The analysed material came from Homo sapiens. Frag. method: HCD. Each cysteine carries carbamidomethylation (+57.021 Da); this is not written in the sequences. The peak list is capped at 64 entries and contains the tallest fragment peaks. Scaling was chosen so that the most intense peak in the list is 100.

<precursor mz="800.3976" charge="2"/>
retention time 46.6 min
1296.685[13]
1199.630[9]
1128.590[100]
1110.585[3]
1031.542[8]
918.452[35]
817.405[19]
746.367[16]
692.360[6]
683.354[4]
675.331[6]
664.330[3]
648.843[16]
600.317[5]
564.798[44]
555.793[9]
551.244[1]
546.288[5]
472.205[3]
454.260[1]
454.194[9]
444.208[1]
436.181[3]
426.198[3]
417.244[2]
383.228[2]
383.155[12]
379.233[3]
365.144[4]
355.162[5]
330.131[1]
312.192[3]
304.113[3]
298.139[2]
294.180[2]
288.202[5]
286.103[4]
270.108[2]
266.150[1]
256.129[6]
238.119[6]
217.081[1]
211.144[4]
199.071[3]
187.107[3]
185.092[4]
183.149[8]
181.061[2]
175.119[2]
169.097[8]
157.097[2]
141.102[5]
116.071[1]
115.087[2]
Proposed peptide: Q[Deamidated]SSPAPLTAAEEELR
Confidence: firm
Close rivals: n/a
Mods: deamidation on Q1 | Theoretical neutral mass: 1598.7788 Da | Intensity explained: 94% | Bond coverage: 13 of 14 | Species: Homo sapiens | Measured neutral mass: 1598.781 Da | Order not shown by the fragments: Q1-S2
Fragment matches:
1296.685[13] [y12]
1199.630[9] [y11]
1128.590[100] [y10]
1110.585[3] [y10-H2O]
1031.542[8] [y9]
918.452[35] [y8]
817.405[19] [y7]
746.367[16] [y6]
692.360[6] [y13^2]
683.354[4] [y13-H2O^2]
675.331[6] [y5]
664.330[3] [b7-H2O]
648.843[16] [y12^2]
600.317[5] [y11^2]
564.798[44] [y10^2]
555.793[9] [y10-H2O^2]
551.244[1] [b6-H2O]
546.288[5] [y4]
472.205[3] [b5]
454.260[1] [?]
454.194[9] [b5-H2O]
444.208[1] [a5]
436.181[3] [?]
426.198[3] [?]
417.244[2] [y3]
383.228[2] [internal APLT]
383.155[12] [b4-H2O]
379.233[3] [internal PAPL]
365.144[4] [?]
355.162[5] [?]
330.131[1] [internal AEE]
312.192[3] [internal PLT]
304.113[3] [b3]
298.139[2] [?]
294.180[2] [internal PLT-H2O]
288.202[5] [y2]
286.103[4] [b3-H2O]
270.108[2] [?]
266.150[1] [internal PAP]
256.129[6] [internal SPA]
238.119[6] [internal SPA-H2O]
217.081[1] [b2]
211.144[4] [internal PL]
199.071[3] [b2-H2O]
187.107[3] [?]
185.092[4] [internal SP]
183.149[8] [internal PL-CO]
181.061[2] [?]
175.119[2] [y1]
169.097[8] [internal PA]
157.097[2] [internal SP-CO]
141.102[5] [internal PA-CO]
116.071[1] [?]
115.087[2] [?]